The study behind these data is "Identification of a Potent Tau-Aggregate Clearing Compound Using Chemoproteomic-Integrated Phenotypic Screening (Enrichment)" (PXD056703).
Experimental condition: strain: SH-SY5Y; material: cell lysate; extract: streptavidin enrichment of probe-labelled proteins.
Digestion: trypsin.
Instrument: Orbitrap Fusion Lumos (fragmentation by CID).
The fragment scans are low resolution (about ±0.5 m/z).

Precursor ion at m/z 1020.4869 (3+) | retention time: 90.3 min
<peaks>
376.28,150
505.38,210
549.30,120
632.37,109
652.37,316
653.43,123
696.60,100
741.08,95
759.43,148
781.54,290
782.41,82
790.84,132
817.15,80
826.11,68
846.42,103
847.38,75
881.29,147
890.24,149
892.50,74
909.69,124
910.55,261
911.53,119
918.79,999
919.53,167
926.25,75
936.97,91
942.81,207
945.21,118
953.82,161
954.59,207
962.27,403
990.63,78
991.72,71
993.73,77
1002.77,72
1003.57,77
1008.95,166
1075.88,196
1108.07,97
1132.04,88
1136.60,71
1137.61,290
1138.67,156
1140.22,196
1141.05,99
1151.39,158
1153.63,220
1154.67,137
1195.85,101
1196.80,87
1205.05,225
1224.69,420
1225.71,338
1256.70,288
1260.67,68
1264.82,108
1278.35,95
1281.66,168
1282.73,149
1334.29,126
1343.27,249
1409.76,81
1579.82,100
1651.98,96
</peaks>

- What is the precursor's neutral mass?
  Evaluating 3 × (m/z − 1.00728) gives 3058.439 Da.

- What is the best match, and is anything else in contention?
  #1 SFGTRPLSSGFSPEEAQQQDEEFEK[+229.1629], 99%

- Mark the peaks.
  [(918.79, "y13++"), (1224.69, "b12"), (962.27, "y14++"), (1225.71, "b12 13C"), (652.37, "y3"), (1137.61, "b11"), (781.54, "y4 or b15-H2O++"), (910.55, "y5"), (1153.63, "y7"), (505.38, "y2"), (942.81, "y23+++"), (1075.88, "b20++"), (1140.22, "b21++"), (1281.66, "y8"), (1151.39, "y18++"), (1138.67, "b11 13C"), (376.28, "y1"), (1282.73, "y8 13C"), (759.43, "b7"), (1154.67, "y7 13C"), (790.84, "b15++"), (653.43, "y3 13C"), (549.30, "b5"), (911.53, "y5 13C"), (945.21, "b18-H2O++"), (846.42, "b8"), (1579.82, "b15"), (741.08, "y10++"), (1278.35, "b23++"), (1409.76, "y9"), (817.15, "b16-H2O++"), (990.63, "b10"), (892.50, "y5-H2O"), (1136.60, "y7-NH3"), (826.11, "b16++")]

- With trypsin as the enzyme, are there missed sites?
  None were missed.